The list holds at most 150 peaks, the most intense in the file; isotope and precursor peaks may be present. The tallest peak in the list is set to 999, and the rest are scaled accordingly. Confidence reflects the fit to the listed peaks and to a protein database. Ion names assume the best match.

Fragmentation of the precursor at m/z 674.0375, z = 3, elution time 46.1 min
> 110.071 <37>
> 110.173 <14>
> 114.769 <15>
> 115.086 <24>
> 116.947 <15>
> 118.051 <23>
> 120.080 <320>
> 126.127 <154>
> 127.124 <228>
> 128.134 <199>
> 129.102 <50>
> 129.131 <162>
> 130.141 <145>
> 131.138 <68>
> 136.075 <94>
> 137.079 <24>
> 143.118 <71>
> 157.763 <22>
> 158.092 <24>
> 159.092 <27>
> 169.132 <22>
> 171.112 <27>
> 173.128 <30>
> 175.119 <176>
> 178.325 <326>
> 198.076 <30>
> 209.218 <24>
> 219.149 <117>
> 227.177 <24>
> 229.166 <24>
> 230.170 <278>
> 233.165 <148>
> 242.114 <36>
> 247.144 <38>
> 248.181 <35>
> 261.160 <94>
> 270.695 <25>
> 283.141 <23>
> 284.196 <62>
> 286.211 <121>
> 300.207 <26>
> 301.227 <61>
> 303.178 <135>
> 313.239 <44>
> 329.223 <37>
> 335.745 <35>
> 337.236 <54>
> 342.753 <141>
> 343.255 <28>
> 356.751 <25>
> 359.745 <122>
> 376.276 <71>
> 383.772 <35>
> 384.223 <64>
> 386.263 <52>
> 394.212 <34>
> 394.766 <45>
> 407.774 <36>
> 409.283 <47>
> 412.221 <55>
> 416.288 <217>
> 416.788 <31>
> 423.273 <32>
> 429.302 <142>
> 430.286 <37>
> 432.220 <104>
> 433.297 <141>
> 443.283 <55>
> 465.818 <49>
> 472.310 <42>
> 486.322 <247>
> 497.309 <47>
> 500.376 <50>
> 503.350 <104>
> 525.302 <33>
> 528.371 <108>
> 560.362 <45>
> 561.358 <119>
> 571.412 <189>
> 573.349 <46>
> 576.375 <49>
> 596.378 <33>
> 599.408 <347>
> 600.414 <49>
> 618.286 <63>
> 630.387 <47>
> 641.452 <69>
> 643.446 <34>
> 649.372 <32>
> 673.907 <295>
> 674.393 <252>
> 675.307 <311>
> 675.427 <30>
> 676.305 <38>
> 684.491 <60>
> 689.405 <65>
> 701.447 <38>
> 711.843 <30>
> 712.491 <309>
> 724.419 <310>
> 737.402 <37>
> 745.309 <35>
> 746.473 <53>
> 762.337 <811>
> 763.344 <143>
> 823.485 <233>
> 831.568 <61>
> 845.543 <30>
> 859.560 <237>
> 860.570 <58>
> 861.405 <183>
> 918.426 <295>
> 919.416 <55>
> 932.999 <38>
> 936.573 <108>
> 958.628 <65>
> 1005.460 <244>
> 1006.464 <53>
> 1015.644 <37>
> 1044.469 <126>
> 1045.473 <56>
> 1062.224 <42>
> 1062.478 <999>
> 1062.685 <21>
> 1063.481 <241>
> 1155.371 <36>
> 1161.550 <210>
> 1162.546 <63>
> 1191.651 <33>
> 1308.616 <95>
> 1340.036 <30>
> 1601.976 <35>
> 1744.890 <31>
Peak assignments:
1062.478: y12
762.337: y8
599.408: b4
120.080: immonium F
712.491: b5
918.426: y10
230.170: whole tag
486.322: b3
1005.460: y11
1063.481: y12 isotope
859.560: b6
127.124: reporter
1161.550: y13
128.134: reporter
571.412: a4
861.405: y9
175.119: y1
129.131: reporter
126.127: reporter
233.165: internal-LF-CO
130.141: reporter
763.344: y8 isotope
429.302: b2
303.178: y3
1044.469: y12-H2O
219.149: internal-FV-CO
528.371: internal-K(+229.16)GI
432.220: y4
1308.616: y14
261.160: internal-LF
143.118: internal-GI-CO
641.452: internal-K(+229.16)GIL
131.138: reporter
958.628: b7
618.286: y6
1162.546: y13 isotope
284.196: internal-GIL
831.568: a6
860.570: b6 isotope
1045.473: y12-H2O isotope
1006.464: y11 isotope
600.414: b4 isotope
247.144: internal-FV
1015.644: b8
430.286: b6++
745.309: y8-NH3
171.112: internal-GI
300.207: b4++
356.751: b5++
158.092: y1-NH3
227.177: internal-IL
Candidates:
- AK(+229.16)GILFVGSGVSGGEEGAR	almost certain
Calculated mass: 2019.0952 Da | Mass error: -2.2 ppm | Bond coverage: 14 of 18 | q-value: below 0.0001 | Protein: 6-phosphogluconate dehydrogenase, decarboxylating (PGD, P52209) | Location: 118-136 | Protein's organism: Homo sapiens | Measured neutral mass: 2019.091 Da | Order not fixed by the main ion series: A1-K2, S12-G13, G14-E15, G17-A18

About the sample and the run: Sample species: Homo sapiens. Sample conditions: material: cultured cells. The sample was digested using trypsin. MS/MS on Orbitrap Fusion Lumos, fragmentation by HCD.